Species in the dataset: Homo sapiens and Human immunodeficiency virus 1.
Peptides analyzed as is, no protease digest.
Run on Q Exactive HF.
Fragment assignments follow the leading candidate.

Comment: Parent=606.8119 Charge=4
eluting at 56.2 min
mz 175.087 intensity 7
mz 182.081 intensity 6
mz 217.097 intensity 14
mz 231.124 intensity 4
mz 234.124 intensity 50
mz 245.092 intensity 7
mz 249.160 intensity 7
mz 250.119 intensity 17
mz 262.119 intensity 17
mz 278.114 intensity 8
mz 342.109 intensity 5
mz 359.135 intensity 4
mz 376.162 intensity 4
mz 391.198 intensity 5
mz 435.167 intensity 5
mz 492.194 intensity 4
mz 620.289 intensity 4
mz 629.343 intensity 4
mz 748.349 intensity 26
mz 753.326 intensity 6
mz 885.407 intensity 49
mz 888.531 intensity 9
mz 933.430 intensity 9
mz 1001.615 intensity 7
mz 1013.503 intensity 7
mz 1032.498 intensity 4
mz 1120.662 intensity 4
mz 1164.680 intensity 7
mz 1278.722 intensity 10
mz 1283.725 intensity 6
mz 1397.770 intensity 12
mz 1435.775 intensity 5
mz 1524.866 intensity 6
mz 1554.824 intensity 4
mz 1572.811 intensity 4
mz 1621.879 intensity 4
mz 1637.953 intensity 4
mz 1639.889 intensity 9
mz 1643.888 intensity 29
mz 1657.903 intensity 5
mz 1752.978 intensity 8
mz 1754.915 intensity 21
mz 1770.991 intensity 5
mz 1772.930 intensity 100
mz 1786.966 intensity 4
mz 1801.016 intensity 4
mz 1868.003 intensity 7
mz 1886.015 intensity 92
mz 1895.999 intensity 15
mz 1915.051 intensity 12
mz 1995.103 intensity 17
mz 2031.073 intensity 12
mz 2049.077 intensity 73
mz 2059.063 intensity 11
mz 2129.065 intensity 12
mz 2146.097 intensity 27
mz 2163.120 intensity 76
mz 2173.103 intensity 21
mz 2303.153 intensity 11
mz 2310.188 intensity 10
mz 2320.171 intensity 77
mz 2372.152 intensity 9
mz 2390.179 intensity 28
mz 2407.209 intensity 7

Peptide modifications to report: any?
No, nothing to report.

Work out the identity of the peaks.
y4 492.194; y5 620.289; y7 748.349; y7^3 250.119; y8 885.407; y9 1013.503; y14 1643.888; y15 1772.930; y16 1886.015; y16^3 629.343; y17 2049.077; y18 2163.120; y19 2310.188; b2 262.119; b3 376.162; y15-18 1754.915; y16-18 1868.003; y18-17 2146.097; b2-17 245.092; b3-17 359.135; b16-18 1915.051; a2 234.124; int(NY) 278.114; int(NYI) 391.198

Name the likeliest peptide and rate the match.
{"NFNYIEFTRILKHGAKDKDD": 0.99}